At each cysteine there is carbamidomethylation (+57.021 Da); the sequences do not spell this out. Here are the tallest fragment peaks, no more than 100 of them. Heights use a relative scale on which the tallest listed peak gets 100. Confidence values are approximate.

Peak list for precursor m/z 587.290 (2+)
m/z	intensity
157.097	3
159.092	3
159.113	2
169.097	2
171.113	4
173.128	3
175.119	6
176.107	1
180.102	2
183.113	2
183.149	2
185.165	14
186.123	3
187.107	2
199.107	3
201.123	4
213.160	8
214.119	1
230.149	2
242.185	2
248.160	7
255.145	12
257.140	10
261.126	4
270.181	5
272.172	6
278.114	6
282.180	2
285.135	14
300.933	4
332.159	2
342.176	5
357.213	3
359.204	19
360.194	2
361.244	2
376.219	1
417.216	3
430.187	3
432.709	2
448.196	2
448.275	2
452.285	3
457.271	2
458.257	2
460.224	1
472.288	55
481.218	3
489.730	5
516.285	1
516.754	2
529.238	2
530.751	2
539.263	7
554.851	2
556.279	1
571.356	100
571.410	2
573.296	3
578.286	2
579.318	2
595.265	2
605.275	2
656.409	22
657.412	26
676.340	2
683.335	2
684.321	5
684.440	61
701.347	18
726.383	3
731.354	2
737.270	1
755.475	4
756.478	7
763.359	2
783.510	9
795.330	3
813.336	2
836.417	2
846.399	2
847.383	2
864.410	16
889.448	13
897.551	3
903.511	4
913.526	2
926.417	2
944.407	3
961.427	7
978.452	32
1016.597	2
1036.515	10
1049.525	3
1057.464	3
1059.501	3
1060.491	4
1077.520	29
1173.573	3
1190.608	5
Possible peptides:
  HFYFMSLTK [probable, 90%]
Chemical formula: C57H80N12O13S
Backbone bonds with an ion: 7 of 8
Neutral mass: 1172.565 Da
Residues whose order the peaks leave open: T8-K9
Assigned peaks: 248.16 is y2, 361.24 is y3, 448.28 is y4, 579.32 is y5, 726.38 is y6, 889.45 is y7, 1036.52 is y8, 285.14 is b2, 448.20 is b3, 595.27 is b4, 813.34 is b6, 926.42 is b7, 230.15 is y2-H2O, 430.19 is b3-H2O, 795.33 is b6-H2O, 257.14 is a2, 578.29 is precursor-H2O²⁺, 1173.57 is precursor
Another precursor seems to contribute: KLDTENYNVIVISPR, charge 3, m/z 587.66; its peaks: 175.12 is y1, 242.19 is b2, 272.17 is y2, 357.21 is b3, 359.20 is y3, 458.26 is b4, 472.29 is y4, 571.36 is y5, 684.44 is y6, 701.35 is b6, 783.51 is y7, 864.41 is b7, 897.55 is y8, 978.45 is b8, 1077.52 is b9, 1190.61 is b10

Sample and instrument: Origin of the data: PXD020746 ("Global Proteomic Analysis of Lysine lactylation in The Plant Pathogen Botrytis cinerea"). Recorded for this sample: organism: Botrytis cinerea; strain: B05.10; material: mycelium; genotype: wild type; medium: YEPD; extract: anti-lactyllysine enriched tryptic peptides. The digestion used trypsin. Instrument: Q Exactive HF (fragmentation by HCD).